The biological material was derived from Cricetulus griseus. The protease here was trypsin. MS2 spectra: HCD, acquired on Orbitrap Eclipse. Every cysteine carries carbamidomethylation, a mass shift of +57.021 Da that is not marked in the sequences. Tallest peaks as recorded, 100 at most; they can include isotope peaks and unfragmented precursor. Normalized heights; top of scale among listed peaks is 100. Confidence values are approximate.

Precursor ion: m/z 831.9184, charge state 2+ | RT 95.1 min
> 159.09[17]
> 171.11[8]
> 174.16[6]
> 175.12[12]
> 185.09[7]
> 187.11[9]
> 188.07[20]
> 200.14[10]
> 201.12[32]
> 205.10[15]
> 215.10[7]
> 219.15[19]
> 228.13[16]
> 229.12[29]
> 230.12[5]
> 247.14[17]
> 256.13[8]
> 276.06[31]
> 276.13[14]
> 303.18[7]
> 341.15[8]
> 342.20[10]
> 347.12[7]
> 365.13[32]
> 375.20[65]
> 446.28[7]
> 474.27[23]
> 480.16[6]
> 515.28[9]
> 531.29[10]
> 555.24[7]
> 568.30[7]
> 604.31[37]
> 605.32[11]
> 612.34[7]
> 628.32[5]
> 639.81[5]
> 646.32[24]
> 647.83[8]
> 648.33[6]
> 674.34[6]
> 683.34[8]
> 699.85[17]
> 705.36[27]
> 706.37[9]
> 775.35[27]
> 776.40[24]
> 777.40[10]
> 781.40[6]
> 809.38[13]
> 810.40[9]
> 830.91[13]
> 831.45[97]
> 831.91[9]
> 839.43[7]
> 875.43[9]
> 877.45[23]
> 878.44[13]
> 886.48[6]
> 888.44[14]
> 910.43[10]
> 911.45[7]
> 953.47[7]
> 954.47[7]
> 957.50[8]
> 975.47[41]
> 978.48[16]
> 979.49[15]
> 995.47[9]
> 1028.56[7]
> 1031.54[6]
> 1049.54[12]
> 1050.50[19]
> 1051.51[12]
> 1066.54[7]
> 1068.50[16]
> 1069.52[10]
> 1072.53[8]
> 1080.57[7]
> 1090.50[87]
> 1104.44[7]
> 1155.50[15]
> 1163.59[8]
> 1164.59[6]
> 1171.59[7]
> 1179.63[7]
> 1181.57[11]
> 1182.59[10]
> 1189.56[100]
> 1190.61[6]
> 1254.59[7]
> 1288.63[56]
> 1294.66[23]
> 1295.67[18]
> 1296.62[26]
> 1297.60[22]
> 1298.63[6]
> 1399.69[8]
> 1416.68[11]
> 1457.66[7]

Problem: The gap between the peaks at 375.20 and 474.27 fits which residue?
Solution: The separation is 99.07, consistent with valine (V) at residue mass 99.07.

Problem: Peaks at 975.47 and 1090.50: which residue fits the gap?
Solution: The peaks are 115.03 apart, matching aspartate (D) with residue mass 115.03.

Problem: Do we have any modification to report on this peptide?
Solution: No, none.

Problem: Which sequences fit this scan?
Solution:
1) VFQVVDSIEDEVQR (confidence 99%)

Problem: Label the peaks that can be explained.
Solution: 175.12 y1+, 219.15 a2+, 247.14 b2+, 303.18 y2+, 375.20 b3+, 446.28 a4+, 474.27 b4+, 531.29 y4+, 646.32 y5+, 699.85 y12-H2O++, 775.35 y6+, 888.44 y7+, 975.47 y8+, 1090.50 y9+, 1189.56 y10+, 1288.63 y11+, 1399.69 y12-NH3+, 1416.68 y12+
Probably mixed in: DLLNGVKPQDVDFATTATPTQMK (3+, m/z 830.76): 229.12 b2+, 342.20 b3+, 604.31 y5+, 612.34 b6+, 705.36 y6+, 776.40 y7+, 877.45 y8+, 1080.57 b10+, 1179.63 b11+, 1294.66 b12+